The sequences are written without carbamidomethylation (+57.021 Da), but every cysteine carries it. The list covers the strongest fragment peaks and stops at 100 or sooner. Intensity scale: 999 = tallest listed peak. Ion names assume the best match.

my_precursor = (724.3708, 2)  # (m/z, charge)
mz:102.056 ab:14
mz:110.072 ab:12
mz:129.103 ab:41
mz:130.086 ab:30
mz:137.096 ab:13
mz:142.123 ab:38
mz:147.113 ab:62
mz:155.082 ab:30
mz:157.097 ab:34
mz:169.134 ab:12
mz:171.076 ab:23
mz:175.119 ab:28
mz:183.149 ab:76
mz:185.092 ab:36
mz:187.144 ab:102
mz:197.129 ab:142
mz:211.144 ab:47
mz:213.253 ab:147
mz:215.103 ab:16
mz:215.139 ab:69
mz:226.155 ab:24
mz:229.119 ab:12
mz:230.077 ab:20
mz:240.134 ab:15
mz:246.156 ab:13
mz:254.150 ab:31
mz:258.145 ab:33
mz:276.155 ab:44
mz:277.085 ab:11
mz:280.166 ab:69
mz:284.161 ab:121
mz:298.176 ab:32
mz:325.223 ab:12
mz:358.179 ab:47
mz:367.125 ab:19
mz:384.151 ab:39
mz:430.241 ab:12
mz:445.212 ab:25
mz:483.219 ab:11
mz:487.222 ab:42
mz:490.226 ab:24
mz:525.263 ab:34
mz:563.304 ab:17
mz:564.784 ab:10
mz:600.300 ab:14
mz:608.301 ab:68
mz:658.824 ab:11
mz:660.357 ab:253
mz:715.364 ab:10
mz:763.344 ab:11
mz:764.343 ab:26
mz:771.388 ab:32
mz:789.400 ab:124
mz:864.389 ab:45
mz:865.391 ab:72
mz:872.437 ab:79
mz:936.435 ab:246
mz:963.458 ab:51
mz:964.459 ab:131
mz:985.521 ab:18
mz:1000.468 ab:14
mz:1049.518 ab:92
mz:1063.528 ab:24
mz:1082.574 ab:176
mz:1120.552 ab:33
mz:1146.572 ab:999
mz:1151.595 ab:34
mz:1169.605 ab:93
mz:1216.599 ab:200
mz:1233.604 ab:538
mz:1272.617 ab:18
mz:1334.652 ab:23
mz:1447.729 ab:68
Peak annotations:
102.06 → imm(E)
129.10 → y1-18
130.09 → y1-17
147.11 → y1
157.10 → int SP-28
183.15 → int PL-28
185.09 → int SP
187.14 → a2
197.13 → b2-18
211.14 → int PL
215.14 → b2
258.15 → y2-18
276.16 → y2
277.09 → int M(ox)E
280.17 → int SPL-18
284.16 → b3-18
298.18 → int SPL
358.18 → int PLM(ox)
445.21 → int SPLM(ox)
487.22 → int PLM(ox)E
525.26 → y9^2+
563.30 → y5
564.78 → y10-18^2+
608.30 → y11-18^2+
658.82 → y12-18^2+
660.36 → y6
715.36 → p-18^2+
771.39 → y7-18
789.40 → y7
872.44 → y8-64
936.44 → y8
985.52 → y9-64
1049.52 → y9
1082.57 → y10-64
1146.57 → y10
1169.61 → y11-64
1233.60 → y11
1334.65 → y12
1447.73 → p
Sequence: ITSPLM(ox)EPSSIEK (99%)
Modified residues: oxidation on M6 | Elemental formula: C62H106N14O23S | Calculated monoisotopic mass: 1446.7276 Da | Precursor mass error: -0.4 ppm | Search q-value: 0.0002 | Protein: Proteasome subunit alpha type-5 (PSMA5, P28066) | Organism: Homo sapiens | Neutral mass: 1446.727 Da | Order taken from the database: S9-I11

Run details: The analysed material came from Homo sapiens. Experimental condition: strain: HEK293; material: cell lysate pull-down (bound fraction); extract: nanotrap immunoprecipitation. The protease here was trypsin. MS used: Q Exactive HF. Multiply charged fragments may be listed at their singly charged m/z, since the data were charge-deconvoluted.